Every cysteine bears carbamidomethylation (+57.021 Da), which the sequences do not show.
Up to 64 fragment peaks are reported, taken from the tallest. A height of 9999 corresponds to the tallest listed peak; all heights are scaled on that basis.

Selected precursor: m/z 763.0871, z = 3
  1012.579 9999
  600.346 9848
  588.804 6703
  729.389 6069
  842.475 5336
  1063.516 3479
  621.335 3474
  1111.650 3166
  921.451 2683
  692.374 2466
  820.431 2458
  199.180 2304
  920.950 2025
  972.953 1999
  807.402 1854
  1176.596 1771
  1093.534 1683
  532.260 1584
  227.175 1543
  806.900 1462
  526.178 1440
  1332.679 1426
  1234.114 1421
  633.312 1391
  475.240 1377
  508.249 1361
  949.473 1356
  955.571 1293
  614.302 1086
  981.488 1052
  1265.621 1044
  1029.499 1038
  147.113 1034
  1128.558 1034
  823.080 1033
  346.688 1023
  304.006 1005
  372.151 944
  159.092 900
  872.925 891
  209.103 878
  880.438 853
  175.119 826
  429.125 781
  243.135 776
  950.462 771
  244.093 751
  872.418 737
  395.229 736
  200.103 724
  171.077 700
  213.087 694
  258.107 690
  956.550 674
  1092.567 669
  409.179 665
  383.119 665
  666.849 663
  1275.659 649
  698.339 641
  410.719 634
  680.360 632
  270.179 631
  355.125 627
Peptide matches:
#1 HAAEVLAQENLVGLLEPINTR 99%
PTMs: none
Formula: C100H167N29O32
Error: +2.7 ppm
Bonds covered: 15 of 20
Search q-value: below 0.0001
Protein's organism: Bos taurus
Precursor neutral mass: 2286.239 Da
Labelled peaks: 1012.579 is y9; 600.346 is y5; 588.804 is b11++; 729.389 is y6; 842.475 is y7; 1063.516 is b10; 621.335 is b6; 1111.650 is y10; 692.374 is b7; 820.431 is b8; 199.180 is int. LL-CO; 1176.596 is b11; 532.260 is b10++; 227.175 is int. LL; 1332.679 is b13; 475.240 is b9++; 508.249 is b5; 949.473 is b9; 346.688 is b7++; 372.151 is int. QEN; 209.103 is b2; 175.119 is y1; 243.135 is int. LE; 244.093 is int. EN; 200.103 is int. AQ; 258.107 is int. QE; 409.179 is b4; 666.849 is b13++; 1275.659 is b12; 410.719 is b8++; 270.179 is int. LVG
Likely also present: ESDDPMAYIHFTAEGEVTFK [z=3] - 147.113 is y1; 395.229 is y3; 680.360 is y6; 880.438 is y8; 981.488 is y9; 1128.558 is y10; 1265.621 is y11

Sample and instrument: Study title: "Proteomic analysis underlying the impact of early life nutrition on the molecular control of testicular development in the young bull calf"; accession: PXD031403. Species: Bos taurus. The proteins underwent trypsin digestion. The spectra come from Q Exactive, and fragmentation was by HCD.